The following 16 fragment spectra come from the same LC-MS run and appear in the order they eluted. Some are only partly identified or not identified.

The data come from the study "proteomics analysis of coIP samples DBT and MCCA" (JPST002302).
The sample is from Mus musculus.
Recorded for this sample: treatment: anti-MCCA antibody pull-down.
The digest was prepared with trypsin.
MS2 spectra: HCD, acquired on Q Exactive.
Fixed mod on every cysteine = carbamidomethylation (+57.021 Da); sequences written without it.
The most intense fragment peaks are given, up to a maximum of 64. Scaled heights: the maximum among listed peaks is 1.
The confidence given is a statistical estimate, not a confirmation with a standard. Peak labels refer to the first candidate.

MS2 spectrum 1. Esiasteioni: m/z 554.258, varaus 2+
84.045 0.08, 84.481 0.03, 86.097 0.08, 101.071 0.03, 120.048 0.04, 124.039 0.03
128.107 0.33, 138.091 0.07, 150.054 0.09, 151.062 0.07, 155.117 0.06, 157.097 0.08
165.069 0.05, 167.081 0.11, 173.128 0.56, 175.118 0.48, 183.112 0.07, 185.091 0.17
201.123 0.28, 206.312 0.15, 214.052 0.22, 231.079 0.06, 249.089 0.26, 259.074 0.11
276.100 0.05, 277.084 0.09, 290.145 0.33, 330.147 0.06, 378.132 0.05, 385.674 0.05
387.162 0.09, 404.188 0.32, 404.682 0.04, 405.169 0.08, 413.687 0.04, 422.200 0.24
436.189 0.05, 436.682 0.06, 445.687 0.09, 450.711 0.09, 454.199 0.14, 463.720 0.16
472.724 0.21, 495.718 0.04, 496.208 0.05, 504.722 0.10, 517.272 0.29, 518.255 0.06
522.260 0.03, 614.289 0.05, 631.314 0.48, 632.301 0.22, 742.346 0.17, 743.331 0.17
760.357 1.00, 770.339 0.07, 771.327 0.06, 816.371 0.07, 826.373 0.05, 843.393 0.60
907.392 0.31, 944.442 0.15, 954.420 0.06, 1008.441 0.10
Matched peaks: y1 (175.118), y2 (290.145), y3 (404.188), y4 (517.272), y5 (631.314), y6 (760.357), y7 (907.392), y7^2 (454.199), y8 (1008.441), y8^2 (504.722), b2 (201.123), y3-NH3 (387.162), y5-NH3 (614.289), y6-NH3 (743.331), y7-CH4SO (843.393), y7-CH4SO^2 (422.200), y7-NH3^2 (445.687), y8-CH4SO (944.442), y8-CH4SO^2 (472.724), y8-H2O^2 (495.718), y8-NH3^2 (496.208), b2-H2O (183.112), b3-H2O (330.147), a2 (173.128), precursor-CH4SO^2 (522.260), int TM(ox)-H2O (231.079), int TM(ox) (249.089), int M(ox)Q(deam) (277.084), int TM(ox)Q(deam) (378.132), immonium L/I (86.097)
Candidates:
#1 VTM(ox)Q(deam)NLNN(deam)R, probability 75%
#2 VTM(ox)QN(deam)LNN(deam)R, probability 20%
Localization is not certain.
Protein: Keratin, type I cytoskeletal 28 (Krt28, A6BLY7); Location: 86-94

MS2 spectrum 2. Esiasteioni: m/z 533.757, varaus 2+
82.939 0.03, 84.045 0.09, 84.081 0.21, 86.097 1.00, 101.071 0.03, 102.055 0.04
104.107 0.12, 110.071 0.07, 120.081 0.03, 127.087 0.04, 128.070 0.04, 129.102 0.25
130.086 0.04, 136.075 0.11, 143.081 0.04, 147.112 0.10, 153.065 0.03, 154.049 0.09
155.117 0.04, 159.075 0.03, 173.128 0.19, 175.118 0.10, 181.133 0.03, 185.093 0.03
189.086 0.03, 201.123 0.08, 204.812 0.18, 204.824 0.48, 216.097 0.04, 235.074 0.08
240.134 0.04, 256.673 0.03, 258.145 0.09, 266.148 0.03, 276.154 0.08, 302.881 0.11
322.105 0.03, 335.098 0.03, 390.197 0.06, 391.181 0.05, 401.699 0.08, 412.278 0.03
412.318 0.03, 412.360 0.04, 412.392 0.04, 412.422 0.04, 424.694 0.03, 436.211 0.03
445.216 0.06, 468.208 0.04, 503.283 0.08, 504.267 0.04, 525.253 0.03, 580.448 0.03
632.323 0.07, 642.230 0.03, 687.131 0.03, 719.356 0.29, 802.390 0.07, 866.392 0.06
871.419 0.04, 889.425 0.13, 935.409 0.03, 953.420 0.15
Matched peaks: y1 (147.112), y2 (276.154), y3 (390.197), y4 (503.283), y5 (632.323), y6 (719.356), y7 (866.392), y8 (953.420), b2 (201.123), y1-H2O (129.102), y1-NH3 (130.086), y2-H2O (258.145), y7-CH4SO (802.390), y7-H2O^2 (424.694), y8-CH4SO (889.425), y8-H2O (935.409), y8-H2O^2 (468.208), a2 (173.128), int SM(ox) (235.074), int SM(ox)S (322.105), immonium E-H2O (84.045), immonium K-NH3 (84.081), immonium L/I (86.097), immonium E (102.055)
Candidates:
#1 LSM(ox)SQ(deam)LNEK, probability 65%
#2 LSM(ox)SQLN(deam)EK, probability 30%
Localization is not certain.
Protein: ATP-dependent RNA helicase A (Dhx9, O70133); Location: 624-632

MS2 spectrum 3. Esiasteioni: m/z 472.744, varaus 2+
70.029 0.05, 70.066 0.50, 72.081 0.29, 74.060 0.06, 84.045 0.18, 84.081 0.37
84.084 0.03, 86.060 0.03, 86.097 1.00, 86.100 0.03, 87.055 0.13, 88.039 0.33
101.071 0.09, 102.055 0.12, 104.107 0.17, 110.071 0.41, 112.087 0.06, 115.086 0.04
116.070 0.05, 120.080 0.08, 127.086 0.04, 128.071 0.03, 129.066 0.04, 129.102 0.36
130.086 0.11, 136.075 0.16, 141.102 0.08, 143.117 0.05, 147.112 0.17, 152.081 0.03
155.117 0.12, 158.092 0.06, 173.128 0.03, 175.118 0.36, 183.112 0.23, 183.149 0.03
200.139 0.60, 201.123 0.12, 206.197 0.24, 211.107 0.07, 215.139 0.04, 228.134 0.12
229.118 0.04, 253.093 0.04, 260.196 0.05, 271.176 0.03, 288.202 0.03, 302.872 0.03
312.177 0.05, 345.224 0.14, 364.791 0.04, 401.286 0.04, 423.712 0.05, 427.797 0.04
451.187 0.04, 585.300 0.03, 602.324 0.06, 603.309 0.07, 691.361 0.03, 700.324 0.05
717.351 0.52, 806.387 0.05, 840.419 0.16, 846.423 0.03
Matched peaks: y1 (175.118), y2 (288.202), y3 (345.224), y5 (603.309), y6 (717.351), b2 (228.134), y1-NH3 (158.092), y2-NH3 (271.176), y5-H2O (585.300), y6-NH3 (700.324), b2-NH3 (211.107), a1 (87.055), a2 (200.139), immonium E-H2O (84.045), immonium L/I (86.097), immonium E (102.055), immonium R-NH3 (112.087)
Candidates:
#1 NLNEQ(deam)GLR, probability 80%
#2 NLN(deam)EQGLR, probability 15%
Localization is not certain.
Protein: Collagen alpha-2(VI) chain (Col6a2, Q02788); Location: 210-217

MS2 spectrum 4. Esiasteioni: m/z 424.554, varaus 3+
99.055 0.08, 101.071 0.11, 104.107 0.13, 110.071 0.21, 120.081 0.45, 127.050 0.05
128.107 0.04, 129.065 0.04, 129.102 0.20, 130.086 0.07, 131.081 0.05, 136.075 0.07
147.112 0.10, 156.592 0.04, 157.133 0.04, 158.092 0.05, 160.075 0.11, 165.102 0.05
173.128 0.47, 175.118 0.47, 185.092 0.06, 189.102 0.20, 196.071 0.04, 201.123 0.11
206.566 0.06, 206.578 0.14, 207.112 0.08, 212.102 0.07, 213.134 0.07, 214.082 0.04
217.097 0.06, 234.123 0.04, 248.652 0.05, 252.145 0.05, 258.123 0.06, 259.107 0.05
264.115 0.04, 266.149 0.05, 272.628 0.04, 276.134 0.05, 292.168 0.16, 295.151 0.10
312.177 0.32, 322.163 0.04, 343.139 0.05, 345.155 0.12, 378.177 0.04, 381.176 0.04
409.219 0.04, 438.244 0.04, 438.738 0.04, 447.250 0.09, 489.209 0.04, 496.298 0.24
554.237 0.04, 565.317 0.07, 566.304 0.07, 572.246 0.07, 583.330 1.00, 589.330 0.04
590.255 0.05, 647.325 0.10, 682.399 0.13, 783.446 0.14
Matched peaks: y1 (175.118), y2 (312.177), y2^2 (156.592), y3^2 (213.134), y4 (496.298), y4^2 (248.652), y5 (583.330), y5^2 (292.168), y6 (682.399), y7 (783.446), b2 (127.050), b3 (214.082), b5 (489.209), b6 (590.255), y1-NH3 (158.092), y2-NH3 (295.151), y5-H2O (565.317), y5-NH3 (566.304), y8-H2O^2 (447.250), b3-H2O (196.071), b4-H2O (343.139), b6-H2O (572.246), a2 (99.055), int TV-CO (173.128), int TV (201.123), int FQ (276.134), int SALH (409.219), immonium Q (101.071), immonium H (110.071), immonium F (120.081)
Candidates:
#1 GS(-h2o)SFQTVSALHR, probability 65%
#2 GSS(-h2o)FQTVSALHR, probability 20%
Localization is not certain.

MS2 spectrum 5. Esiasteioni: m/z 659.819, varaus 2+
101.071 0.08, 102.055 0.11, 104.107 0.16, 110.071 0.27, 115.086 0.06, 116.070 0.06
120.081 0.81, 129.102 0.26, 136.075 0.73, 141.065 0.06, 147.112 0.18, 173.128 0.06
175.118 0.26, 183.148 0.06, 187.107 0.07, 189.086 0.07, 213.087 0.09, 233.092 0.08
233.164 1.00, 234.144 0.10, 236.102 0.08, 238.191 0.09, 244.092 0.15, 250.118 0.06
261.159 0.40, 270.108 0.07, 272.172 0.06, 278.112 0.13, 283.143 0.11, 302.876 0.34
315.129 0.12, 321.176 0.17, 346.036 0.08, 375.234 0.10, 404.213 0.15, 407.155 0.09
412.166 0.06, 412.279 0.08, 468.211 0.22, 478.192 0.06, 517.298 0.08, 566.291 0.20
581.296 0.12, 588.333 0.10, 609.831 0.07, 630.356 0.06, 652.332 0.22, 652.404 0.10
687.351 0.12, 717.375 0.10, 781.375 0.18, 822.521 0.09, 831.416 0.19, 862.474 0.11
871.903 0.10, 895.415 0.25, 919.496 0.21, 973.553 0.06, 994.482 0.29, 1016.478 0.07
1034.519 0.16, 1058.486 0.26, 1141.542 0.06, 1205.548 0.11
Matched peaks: y1 (147.112), y2 (234.144), y3 (321.176), y4 (468.211), y5 (581.296), y6 (652.332), y7 (781.375), y8 (895.415), y9 (1058.486), y10 (1205.548), b2 (261.159), y1-H2O (129.102), y4-CH4SO (404.213), y5-CH4SO (517.298), y6-CH4SO (588.333), y7-CH4SO (717.375), y8-CH4SO (831.416), y9-CH4SO (994.482), y10-CH4SO (1141.542), a2 (233.164), int NQ(deam) (244.092), int YN-CO (250.118), int YN (278.112), int NQ(deam)A (315.129), int YNQ(deam) (407.155), int YNQ(deam)A (478.192), immonium F (120.081), immonium Y (136.075)
Candidates:
#1 IFYNQ(deam)AIM(ox)SSK, probability 95%
Chemical formula: C59H91N13O19S; Share of listed intensity explained: 63%; Protein: Methylcrotonoyl-CoA carboxylase beta chain, mitochondrial (Mccc2, Q3ULD5); Location: 194-204

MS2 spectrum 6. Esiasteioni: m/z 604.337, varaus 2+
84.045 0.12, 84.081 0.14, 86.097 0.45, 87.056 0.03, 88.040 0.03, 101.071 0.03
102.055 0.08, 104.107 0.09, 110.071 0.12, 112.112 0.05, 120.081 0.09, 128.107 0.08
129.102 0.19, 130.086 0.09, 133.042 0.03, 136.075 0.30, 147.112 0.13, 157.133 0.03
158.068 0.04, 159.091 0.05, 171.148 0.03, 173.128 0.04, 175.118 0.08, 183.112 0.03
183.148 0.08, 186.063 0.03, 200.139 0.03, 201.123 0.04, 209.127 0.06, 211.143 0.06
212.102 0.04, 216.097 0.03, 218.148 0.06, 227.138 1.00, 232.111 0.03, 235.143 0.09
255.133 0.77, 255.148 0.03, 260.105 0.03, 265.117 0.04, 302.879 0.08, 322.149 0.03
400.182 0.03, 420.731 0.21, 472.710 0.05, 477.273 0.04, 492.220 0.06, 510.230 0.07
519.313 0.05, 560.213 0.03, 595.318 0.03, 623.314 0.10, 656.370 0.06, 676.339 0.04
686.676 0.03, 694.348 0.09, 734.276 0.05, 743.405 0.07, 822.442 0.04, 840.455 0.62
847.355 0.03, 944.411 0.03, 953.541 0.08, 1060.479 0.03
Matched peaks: y1 (147.112), y2 (218.148), y5 (519.313), y6 (656.370), y7 (743.405), y8 (840.455), y8^2 (420.731), y9 (953.541), y9^2 (477.273), b2 (255.133), y1-H2O (129.102), y1-NH3 (130.086), y2-H2O (200.139), y2-NH3 (201.123), y8-H2O (822.442), a2 (227.138), int LP-CO (183.148), int LP (211.143), int PSH (322.149), int PSHST (510.230), int PSHSTI (623.314), immonium K-NH3 (84.081), immonium L/I (86.097), immonium D (88.040), immonium H (110.071)
Candidates:
#1 (+26)-DLLPSHSTIAK, probability 80%

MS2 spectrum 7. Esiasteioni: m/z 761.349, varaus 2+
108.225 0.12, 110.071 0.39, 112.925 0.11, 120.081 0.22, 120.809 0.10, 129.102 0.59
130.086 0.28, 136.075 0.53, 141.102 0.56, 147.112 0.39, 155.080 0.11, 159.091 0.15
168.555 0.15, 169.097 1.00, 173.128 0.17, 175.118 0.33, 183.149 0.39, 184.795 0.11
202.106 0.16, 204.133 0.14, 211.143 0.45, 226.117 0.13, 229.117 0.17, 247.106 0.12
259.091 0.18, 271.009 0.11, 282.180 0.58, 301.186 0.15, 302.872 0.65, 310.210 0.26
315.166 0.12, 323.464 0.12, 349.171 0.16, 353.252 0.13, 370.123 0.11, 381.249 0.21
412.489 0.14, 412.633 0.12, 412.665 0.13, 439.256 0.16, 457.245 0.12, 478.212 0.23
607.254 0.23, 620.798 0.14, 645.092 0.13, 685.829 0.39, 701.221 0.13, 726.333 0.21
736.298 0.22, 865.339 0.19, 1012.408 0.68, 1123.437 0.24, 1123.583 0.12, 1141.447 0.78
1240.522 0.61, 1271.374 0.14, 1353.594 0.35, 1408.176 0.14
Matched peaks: y1 (147.112), y3 (349.171), y4 (478.212), y5 (607.254), y6 (736.298), y7 (865.339), y8 (1012.408), y9 (1141.447), y10 (1240.522), y11 (1353.594), b2 (169.097), b3 (282.180), b4 (381.249), y1-H2O (129.102), y1-NH3 (130.086), y9-H2O (1123.437), a2 (141.102), a4 (353.252), int PL-CO (183.149), int PL (211.143), int VE (229.117), int EE (259.091), int PLV (310.210), int PLVE (439.256), immonium F (120.081)
Candidates:
#1 APLVEFEEEESDK, probability 99%
Chemical formula: C66H100N14O27; Share of listed intensity explained: 61%; Protein: Methylcrotonoyl-CoA carboxylase subunit alpha, mitochondrial (Mccc1, Q99MR8); Location: 705-717

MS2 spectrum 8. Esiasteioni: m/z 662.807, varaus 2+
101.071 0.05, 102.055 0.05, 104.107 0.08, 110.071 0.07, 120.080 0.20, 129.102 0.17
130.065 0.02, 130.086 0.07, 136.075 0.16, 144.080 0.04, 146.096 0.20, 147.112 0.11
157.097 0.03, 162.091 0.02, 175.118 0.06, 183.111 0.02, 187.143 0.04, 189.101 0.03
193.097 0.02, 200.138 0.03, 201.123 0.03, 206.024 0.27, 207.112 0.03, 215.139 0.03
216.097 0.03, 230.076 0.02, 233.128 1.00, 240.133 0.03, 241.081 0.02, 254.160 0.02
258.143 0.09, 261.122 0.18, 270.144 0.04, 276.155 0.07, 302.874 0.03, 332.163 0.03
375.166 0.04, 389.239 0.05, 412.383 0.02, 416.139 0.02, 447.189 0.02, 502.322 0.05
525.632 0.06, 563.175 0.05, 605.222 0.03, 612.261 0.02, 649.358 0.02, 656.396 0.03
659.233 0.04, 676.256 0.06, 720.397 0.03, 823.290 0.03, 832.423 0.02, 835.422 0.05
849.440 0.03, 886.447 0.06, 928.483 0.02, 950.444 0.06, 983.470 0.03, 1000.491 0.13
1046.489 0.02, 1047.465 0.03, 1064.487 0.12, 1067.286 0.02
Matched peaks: y1 (147.112), y2 (276.155), y3 (389.239), y4 (502.322), y5 (649.358), y6 (720.397), y7 (835.422), y8 (950.444), y9 (1064.487), b2 (261.122), b3 (375.166), b5 (605.222), b6 (676.256), b7 (823.290), y1-H2O (129.102), y1-NH3 (130.086), y2-H2O (258.143), y6-CH4SO (656.396), y8-CH4SO (886.447), y9-CH4SO (1000.491), y9-H2O (1046.489), y9-NH3 (1047.465), b6-NH3 (659.233), a2 (233.128), int ND (230.076), int AM(ox)L (332.163), int NDDA (416.139), int DAM(ox)L (447.189), immonium E (102.055), immonium F (120.080)
Candidates:
#1 (+26)-SFNDDAM(ox)LIEK, probability 75%

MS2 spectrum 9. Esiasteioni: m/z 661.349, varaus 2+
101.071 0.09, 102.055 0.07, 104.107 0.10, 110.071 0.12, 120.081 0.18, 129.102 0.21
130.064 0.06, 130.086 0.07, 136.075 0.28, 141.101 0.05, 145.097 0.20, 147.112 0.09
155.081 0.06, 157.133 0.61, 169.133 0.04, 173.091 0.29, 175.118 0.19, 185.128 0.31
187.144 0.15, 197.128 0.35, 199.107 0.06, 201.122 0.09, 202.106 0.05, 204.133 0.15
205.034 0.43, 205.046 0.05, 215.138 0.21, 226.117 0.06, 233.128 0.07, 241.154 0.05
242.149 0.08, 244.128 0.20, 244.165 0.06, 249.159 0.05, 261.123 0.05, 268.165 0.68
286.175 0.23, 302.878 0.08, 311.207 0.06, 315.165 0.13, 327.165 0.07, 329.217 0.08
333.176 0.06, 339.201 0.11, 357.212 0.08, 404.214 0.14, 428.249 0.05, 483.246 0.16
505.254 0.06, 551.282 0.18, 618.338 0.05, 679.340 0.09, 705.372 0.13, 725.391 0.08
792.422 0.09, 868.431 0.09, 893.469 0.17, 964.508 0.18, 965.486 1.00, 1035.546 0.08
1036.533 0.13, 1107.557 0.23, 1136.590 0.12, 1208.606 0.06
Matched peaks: y1 (147.112), y2 (204.133), y3 (333.176), y4 (404.214), y5 (551.282), y6 (679.340), y7 (792.422), y8 (893.469), y9 (964.508), y10 (1035.546), y11 (1136.590), b2 (185.128), b3 (286.175), b4 (357.212), b5 (428.249), y1-H2O (129.102), y1-NH3 (130.086), y3-H2O (315.165), b3-H2O (268.165), b4-H2O (339.201), a2 (157.133), a4 (329.217), int TAA-H2O (226.117), int TAA (244.128), immonium Q (101.071), immonium E (102.055), immonium F (120.081)
Candidates:
#1 AITAATLQFAEGK selected as M+1, probability 90%
Chemical formula: C59H97N15O19; Share of listed intensity explained: 46%; Protein: Spectrin beta chain, erythrocytic (Sptb, P15508); Location: 578-590

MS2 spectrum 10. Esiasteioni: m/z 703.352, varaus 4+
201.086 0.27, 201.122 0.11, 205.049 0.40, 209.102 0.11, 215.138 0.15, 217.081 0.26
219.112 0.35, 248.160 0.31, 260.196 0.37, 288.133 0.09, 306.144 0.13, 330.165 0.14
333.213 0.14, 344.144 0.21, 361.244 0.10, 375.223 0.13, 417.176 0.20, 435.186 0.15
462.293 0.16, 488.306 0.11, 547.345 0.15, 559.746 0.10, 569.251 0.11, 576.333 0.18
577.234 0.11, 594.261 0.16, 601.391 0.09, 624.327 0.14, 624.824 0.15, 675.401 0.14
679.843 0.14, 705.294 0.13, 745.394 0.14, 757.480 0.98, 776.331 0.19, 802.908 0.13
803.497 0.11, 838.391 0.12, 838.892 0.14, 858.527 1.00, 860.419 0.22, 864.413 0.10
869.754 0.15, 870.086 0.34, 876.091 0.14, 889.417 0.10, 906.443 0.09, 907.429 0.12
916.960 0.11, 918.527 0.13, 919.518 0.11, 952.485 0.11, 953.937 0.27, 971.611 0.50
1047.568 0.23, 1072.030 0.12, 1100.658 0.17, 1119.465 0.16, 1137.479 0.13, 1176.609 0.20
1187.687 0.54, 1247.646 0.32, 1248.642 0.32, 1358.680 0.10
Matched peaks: y2 (248.160), y3 (361.244), y4 (462.293), y5 (576.333), y6 (675.401), y7 (803.497), y8 (918.527), y9 (1047.568), y10 (1176.609), y11 (1247.646), y11^2 (624.327), y13^2 (745.394), y14^2 (802.908), y15^2 (860.419), y16^2 (916.960), y17^2 (952.485), b8 (906.443), y12-H2O (1358.680), y12-H2O^2 (679.843), y19-NH3^2 (1072.030), b8-NH3 (889.417), int LDD (344.144), y11^2 iso1 (624.824), y11 iso1 (1248.642)
Candidates:
#1 ALQEAHQQALDDLQ(deam)AEEDKVNTLTK selected as M+1, probability 90%
Chemical formula: C118H193N33O46; Share of listed intensity explained: 30%

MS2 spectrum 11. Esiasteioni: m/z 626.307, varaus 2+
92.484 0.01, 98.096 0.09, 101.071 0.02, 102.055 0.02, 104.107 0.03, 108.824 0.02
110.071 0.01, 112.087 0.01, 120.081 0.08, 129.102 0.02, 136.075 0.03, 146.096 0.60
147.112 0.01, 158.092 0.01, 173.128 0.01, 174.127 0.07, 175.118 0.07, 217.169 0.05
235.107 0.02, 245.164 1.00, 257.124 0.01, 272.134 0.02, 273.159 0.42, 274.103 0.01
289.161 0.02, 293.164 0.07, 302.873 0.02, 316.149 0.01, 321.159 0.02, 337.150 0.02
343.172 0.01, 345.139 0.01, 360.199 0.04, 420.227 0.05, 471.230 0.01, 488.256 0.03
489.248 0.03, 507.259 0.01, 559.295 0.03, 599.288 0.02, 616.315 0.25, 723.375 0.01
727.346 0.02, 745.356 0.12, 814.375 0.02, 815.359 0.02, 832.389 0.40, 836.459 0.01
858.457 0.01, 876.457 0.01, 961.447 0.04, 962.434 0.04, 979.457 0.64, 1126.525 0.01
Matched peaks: y1 (175.118), y2 (289.161), y3 (360.199), y4 (488.256), y5 (559.295), y6 (616.315), y7 (745.356), y8 (832.389), y9 (979.457), y10 (1126.525), b2 (273.159), b3 (420.227), b4 (507.259), y1-NH3 (158.092), y2-NH3 (272.134), y3-NH3 (343.172), y4-NH3 (471.230), y6-NH3 (599.288), y7-H2O (727.346), y8-H2O (814.375), y8-NH3 (815.359), y9-H2O (961.447), y9-NH3 (962.434), b4-H2O (489.248), a1 (98.096), a2 (245.164), int FS (235.107), int GAQ (257.124), int SEG (274.103), int SEGA (345.139), immonium Q (101.071), immonium E (102.055), immonium R-NH3 (112.087), immonium F (120.081)
Candidates:
#1 (+26)-VFFSEGAQANR, probability 85%
Share of listed intensity explained: 78%; Protein: Methylcrotonoyl-CoA carboxylase subunit alpha, mitochondrial (Mccc1, Q99MR8); Location: 693-703

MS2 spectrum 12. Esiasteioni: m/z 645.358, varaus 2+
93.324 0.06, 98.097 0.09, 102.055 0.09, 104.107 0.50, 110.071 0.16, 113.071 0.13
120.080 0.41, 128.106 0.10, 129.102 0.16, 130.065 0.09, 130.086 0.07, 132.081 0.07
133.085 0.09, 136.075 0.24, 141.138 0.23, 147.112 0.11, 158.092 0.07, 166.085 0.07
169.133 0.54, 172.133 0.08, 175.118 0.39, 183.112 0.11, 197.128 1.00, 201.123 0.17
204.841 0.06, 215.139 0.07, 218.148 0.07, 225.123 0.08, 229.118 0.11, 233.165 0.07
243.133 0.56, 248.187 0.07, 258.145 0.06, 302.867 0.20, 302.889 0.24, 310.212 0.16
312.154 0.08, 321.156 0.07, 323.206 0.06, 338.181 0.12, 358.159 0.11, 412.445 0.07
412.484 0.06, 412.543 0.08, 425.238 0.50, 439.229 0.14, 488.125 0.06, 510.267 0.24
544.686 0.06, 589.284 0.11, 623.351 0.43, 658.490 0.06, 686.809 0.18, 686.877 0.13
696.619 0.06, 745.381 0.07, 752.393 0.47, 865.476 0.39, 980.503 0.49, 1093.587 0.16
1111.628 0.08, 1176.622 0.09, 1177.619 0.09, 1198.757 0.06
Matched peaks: y1 (175.118), y2 (338.181), y3 (439.229), y4 (510.267), y5 (623.351), y6 (752.393), y7 (865.476), y8 (980.503), y9 (1093.587), b2 (197.128), b3 (310.212), b4 (425.238), y1-NH3 (158.092), y2-NH3 (321.156), a2 (169.133), int LD-CO (201.123), int IE-CO (215.139), int IE-H2O (225.123), int LD (229.118), int IE (243.133), int DIE (358.159), immonium E (102.055), immonium Y (136.075)
Candidates:
#1 (+26)-LGLDIEIATYR, probability 80%

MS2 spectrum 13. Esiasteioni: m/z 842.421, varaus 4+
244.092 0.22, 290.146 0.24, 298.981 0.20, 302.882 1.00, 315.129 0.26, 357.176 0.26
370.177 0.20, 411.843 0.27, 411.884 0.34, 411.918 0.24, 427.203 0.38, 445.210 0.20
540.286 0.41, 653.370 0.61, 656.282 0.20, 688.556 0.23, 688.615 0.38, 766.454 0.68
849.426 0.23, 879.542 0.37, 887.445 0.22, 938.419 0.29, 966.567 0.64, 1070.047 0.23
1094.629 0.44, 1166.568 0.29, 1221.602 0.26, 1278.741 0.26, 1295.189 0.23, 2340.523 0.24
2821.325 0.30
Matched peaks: y2 (290.146), y3 (427.203), y4 (540.286), y5 (653.370), y6 (766.454), y7 (879.542), y8 (966.567), y9 (1094.629), y11 (1278.741), b3 (357.176), y20-H2O^2 (1166.568), int DQ (244.092), int DQA (315.129)
Candidates:
#1 IDQAEAFLQN(deam)PHEFESTEALQSLLLLHDR selected as M+1, probability 70%
#2 IDQAEAFLQ(deam)NPHEFESTEALQSLLLLHDR selected as M+1, probability 20%
Protein: Coiled-coil domain-containing protein 141 (Ccdc141, E9Q8Q6); Location: 144-172

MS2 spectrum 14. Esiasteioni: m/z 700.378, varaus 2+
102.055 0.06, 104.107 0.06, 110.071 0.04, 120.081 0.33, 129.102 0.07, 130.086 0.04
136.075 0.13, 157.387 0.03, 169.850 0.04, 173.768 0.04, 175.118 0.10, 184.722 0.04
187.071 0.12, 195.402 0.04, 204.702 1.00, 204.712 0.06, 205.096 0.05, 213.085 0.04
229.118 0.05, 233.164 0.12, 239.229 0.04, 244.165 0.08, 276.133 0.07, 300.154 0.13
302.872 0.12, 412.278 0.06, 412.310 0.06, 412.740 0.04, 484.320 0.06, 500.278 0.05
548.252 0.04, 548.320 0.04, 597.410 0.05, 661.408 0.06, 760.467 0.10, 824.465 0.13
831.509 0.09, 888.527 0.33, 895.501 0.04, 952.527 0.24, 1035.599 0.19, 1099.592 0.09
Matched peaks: y1 (175.118), y4 (548.320), y5 (661.408), y6 (824.465), y6^2 (412.740), y7 (895.501), y8 (952.527), y9 (1099.592), b2 (187.071), b3 (300.154), y4-CH4SO (484.320), y5-CH4SO (597.410), y6-CH4SO (760.467), y7-CH4SO (831.509), y8-CH4SO (888.527), y9-CH4SO (1035.599), int FGA (276.133), immonium F (120.081), immonium Y (136.075)
Candidates:
#1 ADIFGAYIM(ox)LLR selected as M+1, probability 99%
Chemical formula: C65H103N15O17S; Share of listed intensity explained: 51%; Protein: Cullin-associated NEDD8-dissociated protein 2 (Cand2, Q6ZQ73); Location: 393-404

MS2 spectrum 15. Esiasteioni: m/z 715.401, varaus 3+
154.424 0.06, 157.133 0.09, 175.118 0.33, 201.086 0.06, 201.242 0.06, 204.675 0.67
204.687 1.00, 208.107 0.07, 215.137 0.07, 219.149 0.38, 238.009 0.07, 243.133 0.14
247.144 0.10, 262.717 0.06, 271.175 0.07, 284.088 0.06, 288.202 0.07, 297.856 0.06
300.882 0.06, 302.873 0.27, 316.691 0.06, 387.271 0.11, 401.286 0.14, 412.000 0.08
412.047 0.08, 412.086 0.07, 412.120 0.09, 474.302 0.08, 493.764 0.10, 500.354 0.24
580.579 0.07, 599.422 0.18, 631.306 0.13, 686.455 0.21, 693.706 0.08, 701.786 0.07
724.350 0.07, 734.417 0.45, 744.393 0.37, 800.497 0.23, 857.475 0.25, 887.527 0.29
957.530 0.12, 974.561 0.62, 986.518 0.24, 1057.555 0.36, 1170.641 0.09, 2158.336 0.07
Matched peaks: y1 (175.118), y2 (288.202), y3 (401.286), y4 (500.354), y5 (599.422), y6 (686.455), y7 (800.497), y8 (887.527), y9 (974.561), b5 (631.306), b6 (744.393), b7 (857.475), b8 (986.518), b8^2 (493.764), b9 (1057.555), b10 (1170.641), y2-NH3 (271.175), y9-NH3 (957.530), int EA (201.086), int EI-CO (215.137), int EI (243.133)
Candidates:
#1 (+26)-KFEAEILEAISSNSVVIIR, probability 65%

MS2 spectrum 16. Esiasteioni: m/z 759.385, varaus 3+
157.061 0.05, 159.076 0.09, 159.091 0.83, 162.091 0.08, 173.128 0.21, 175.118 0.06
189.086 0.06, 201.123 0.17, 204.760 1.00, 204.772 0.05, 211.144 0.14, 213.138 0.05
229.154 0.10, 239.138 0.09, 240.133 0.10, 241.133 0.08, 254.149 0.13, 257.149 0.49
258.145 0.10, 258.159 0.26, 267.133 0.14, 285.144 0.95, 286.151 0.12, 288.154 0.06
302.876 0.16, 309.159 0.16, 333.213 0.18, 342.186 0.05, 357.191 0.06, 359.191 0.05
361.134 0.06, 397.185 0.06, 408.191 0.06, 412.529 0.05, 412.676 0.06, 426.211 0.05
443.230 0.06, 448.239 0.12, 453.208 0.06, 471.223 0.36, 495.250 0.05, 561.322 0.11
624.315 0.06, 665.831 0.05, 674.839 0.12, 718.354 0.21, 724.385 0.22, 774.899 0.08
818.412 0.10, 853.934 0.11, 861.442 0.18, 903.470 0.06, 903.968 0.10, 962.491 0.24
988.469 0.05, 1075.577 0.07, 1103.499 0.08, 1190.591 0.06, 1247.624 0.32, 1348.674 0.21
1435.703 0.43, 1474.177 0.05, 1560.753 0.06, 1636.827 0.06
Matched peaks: none made
Candidates: unassigned